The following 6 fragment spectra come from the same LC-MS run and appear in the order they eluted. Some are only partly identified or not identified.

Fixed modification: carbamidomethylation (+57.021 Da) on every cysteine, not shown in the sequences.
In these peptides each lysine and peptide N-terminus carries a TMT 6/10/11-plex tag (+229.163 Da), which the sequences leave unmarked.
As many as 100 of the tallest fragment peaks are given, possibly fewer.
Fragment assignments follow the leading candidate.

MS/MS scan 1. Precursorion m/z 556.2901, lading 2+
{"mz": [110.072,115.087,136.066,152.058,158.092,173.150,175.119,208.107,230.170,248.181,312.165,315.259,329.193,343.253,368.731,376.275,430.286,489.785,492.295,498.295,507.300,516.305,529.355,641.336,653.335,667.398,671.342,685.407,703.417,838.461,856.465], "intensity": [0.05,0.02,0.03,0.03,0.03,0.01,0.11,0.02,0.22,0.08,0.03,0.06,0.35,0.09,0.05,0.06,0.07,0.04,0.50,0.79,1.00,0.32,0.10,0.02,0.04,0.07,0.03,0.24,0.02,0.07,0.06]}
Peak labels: y1 +R (175.119), y3 +PG (329.193), b1 +I (343.253), b2 +S (430.286), b3 +V (529.355), y1-NH3 (158.092), y3-NH3 (312.165), y7-H3PO4 (671.342), b5-H3PO4 (685.407), a1 (315.259), precursor-H3PO4++ (507.300), tag ion (230.170)
Candidate: ISVSS[Phospho]PGR
Chance of being right: 0.90
Also possible: ISVS[Phospho]SPGR (prob. 0.10)
Localization is not certain.

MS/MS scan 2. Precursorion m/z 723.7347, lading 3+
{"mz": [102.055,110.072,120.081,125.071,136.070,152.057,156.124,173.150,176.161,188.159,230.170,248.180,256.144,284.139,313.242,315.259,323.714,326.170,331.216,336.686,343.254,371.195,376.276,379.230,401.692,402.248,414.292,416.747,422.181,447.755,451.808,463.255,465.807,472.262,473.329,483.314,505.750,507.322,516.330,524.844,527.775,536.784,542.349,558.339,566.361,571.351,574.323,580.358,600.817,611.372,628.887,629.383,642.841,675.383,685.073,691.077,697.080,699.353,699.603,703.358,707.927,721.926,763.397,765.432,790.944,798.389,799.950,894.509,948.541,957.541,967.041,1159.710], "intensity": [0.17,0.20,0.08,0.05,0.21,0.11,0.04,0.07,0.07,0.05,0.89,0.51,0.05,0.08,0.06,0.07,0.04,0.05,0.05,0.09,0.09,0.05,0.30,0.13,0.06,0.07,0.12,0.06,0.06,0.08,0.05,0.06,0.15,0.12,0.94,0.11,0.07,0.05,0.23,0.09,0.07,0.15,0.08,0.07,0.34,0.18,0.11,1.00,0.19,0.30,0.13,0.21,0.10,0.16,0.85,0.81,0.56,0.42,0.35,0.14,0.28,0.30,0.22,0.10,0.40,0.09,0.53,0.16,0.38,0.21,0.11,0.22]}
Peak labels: y1 +K (376.276), y2 +P (473.329), y6++ (505.750), b1 +T (331.216), b4++ +LKE (465.807), b5++ +T (516.330), b6 +Q (1159.710), b6++ (580.358), b7++ +P (628.887), b8++ +W (721.926), y3-H3PO4 (542.349), y4-H3PO4 (629.383), b5-H2O++ (507.322), b6-H2O++ (571.351), b10-H3PO4++ (799.950), precursor-H3PO4+++ (691.077), E immonium (102.055), tag ion (230.170)
Candidate: TLKETQPWSS[Phospho]PK
Chance of being right: 0.95
Also possible: none

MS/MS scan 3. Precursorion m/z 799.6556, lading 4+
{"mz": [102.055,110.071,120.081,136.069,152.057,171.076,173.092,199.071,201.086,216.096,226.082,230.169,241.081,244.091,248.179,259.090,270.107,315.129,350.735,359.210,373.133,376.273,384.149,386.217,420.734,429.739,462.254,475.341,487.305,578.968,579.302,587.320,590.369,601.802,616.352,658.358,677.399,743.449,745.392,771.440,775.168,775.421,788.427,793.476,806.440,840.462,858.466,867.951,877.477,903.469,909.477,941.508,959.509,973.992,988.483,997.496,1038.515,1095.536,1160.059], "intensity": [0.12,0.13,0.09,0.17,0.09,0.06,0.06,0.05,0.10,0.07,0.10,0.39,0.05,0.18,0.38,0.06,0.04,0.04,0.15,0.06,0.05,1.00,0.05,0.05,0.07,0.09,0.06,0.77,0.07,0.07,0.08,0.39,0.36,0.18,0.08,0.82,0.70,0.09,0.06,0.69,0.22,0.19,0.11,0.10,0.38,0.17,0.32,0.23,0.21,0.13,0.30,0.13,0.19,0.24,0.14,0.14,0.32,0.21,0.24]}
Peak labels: y1 +K (376.273), y2 +V (475.341), y3 +D (590.369), y4 +S (677.399), y5 +E (806.440), y6 +A (877.477), y11+++ (579.302), y13++ +EE (997.496), b1 +E (359.210), b3 +LD (587.320), b4 +A (658.358), b5 +I (771.440), b6 +S (858.466), b12++ (909.477), b13++ +E (973.992), b14++ +E (1038.515), b15++ +N (1095.536), b16++ +E (1160.059), y5-H2O (788.427), y13-H2O++ (988.483), b6-H2O (840.462), b7-H2O (941.508), a5 (743.449), internal-EA-CO (173.092), internal-EA (201.086), internal-TN (216.096), internal-NE-H2O (226.082), internal-EE-H2O (241.081), internal-NE (244.091), internal-EE (259.090), internal-NEA (315.129), internal-NEE (373.133), internal-EK (487.305), internal-EEEK (745.392), E immonium (102.055), tag ion (230.169)
Candidate: ELDAISTNEEEKEENEAESDVK
Chance of being right: 0.99
Also possible: none

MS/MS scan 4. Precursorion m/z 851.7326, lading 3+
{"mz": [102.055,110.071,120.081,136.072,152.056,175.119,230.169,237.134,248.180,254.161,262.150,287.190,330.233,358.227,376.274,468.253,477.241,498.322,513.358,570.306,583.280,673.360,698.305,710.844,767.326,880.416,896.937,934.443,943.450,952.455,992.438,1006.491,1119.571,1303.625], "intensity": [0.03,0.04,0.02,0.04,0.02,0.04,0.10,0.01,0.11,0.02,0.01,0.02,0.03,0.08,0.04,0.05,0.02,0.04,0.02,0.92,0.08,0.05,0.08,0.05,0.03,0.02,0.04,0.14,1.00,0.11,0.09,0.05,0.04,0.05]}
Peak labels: y1 +R (175.119), y2 +S (262.150), y4 +TN (477.241), y6 +PV (673.360), y9 +GEF (1006.491), y10 +L (1119.571), y17++ (992.438), b1 +G (287.190), b2 +A (358.227), b4 +PD (570.306), y12-H3PO4 (1303.625), y17-H3PO4++ (943.450), a2 (330.233), internal-PR (254.161), internal-DPRV (468.253), internal-PRVDD (583.280), internal-PRVDDD (698.305), E immonium (102.055), F immonium (120.081), tag ion (230.169)
Candidate: GAPDPRVDDDS[Phospho]LGEFPVTNSR
Chance of being right: 0.99
Also possible: none

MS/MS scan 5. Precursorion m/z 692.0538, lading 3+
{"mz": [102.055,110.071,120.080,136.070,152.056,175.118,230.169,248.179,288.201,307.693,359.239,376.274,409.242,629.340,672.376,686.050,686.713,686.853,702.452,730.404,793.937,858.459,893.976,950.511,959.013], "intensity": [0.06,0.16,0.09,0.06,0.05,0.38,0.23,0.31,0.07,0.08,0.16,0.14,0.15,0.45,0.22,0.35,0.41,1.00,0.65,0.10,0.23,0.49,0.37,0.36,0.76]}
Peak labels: y1 +R (175.118), y2 +L (288.201), y3 +A (359.239), y6 +LEE (730.404), y10++ (629.340), y11++ +D (686.853), b2 +KD (702.452), b3++ +D (409.242), b9++ (793.937), b10++ +E (858.459), b11++ +A (893.976), b12++ +L (950.511), precursor-H2O+++ (686.050), E immonium (102.055), tag ion (230.169)
Candidate: KDDRIEELEEALR
Chance of being right: 0.99
Also possible: none

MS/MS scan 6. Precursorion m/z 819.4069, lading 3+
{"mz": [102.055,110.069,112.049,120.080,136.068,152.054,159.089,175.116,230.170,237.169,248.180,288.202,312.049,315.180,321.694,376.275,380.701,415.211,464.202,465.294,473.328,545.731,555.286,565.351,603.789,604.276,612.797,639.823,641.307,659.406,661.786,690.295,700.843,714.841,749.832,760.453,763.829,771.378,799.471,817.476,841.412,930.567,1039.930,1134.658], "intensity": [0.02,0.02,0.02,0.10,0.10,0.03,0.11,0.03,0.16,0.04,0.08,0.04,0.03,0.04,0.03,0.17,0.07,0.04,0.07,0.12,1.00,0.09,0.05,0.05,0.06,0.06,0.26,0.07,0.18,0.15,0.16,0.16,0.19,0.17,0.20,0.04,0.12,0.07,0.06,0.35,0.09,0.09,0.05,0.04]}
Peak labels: y1 +K (376.275), y2 +P (473.328), y2++ (237.169), y3 +W (659.406), y4 +T (760.453), y5 +G (817.476), y6 +I (930.567), y8 +GF (1134.658), b8++ (604.276), b9++ +D (661.786), b10++ +G (690.295), b11++ +F (763.829), y3-NH3++ (321.694), y5-H2O (799.471), b4-H3PO4++ (315.180), b5-H3PO4++ (380.701), b6-H2O++ (464.202), b7-H2O++ (545.731), b8-H3PO4++ (555.286), b9-H3PO4++ (612.797), b10-H3PO4++ (641.307), b11-H3PO4++ (714.841), b12-H3PO4++ (771.378), F immonium (120.080), W immonium (159.089), tag ion (230.170)
Candidate: RSSS[Phospho]MSYVDGFIGTWPK
Chance of being right: 0.45
Also possible: RSS[Phospho]SMSYVDGFIGTWPK (prob. 0.30); RS[Phospho]SSMSYVDGFIGTWPK (prob. 0.20)
Localization is not certain.

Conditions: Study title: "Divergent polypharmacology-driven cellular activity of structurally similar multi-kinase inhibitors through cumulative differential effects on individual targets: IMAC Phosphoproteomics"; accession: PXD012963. Sampled organism(s): Homo sapiens. The study compares two structurally related multi-kinase inhibitors, foretinib and cabozantinib, in lung cancer cells to explain their different anticancer activity. This dataset holds IMAC phosphoproteomics of H1155 cells treated with either drug or DMSO in duplicate, with all six samples combined in one TMT 6-plex pool and split into fractions. Sample details: strain: NCI-H1155; material: cells; health: lung cancer cell line; dose: 1 µM; time: 3 h; extract: IMAC phosphopeptide enrichment; tmt channels: DMSO vehicle, foretinib, cabozantinib (duplicates each). The protease here was trypsin. Source instrument: Q Exactive.